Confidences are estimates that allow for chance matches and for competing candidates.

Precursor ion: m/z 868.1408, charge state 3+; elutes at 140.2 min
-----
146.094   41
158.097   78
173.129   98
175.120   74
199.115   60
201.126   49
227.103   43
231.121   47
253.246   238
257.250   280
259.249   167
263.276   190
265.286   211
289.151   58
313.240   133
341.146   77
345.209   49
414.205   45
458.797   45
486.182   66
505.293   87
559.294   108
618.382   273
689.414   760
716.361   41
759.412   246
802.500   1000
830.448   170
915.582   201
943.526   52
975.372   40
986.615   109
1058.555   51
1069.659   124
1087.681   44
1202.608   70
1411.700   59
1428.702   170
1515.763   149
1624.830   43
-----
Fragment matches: 802.500 -> b5, 689.414 -> b4, 618.382 -> b3, 759.412 -> y6, 915.582 -> b6, 830.448 -> y7, 1428.702 -> y13, 1069.659 -> b8-H2O, 986.615 -> b7, 559.294 -> y4, 505.293 -> b2, 175.120 -> y1, 1202.608 -> y11, 486.182 -> int(PEGSD), 1411.700 -> y13-NH3, 943.526 -> y8, 1058.555 -> y9, 414.205 -> y3-NH3, 1087.681 -> b8, 227.103 -> int(PE)
Likeliest peptide: (+304.21)-AELALIATSPEGSDLASLQQQR (99%)
Modified residues: a TMTpro tag on the N-terminus
Chemical formula: C105[13C]7H189N29[15N]2O39
Theoretical neutral mass: 2601.3934 Da
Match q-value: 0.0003
Observed mass: 2601.401 Da

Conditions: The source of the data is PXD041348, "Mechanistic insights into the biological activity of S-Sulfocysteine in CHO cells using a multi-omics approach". Biological source: Cricetulus griseus. Sample conditions: run type: fraction series; strain: CHO-K1 GS; material: cells; extract: tryptic peptides, high pH reversed-phase fraction; fraction: fraction 2. The proteins had been digested by trypsin. Mass spectrometer used: timsTOF Pro.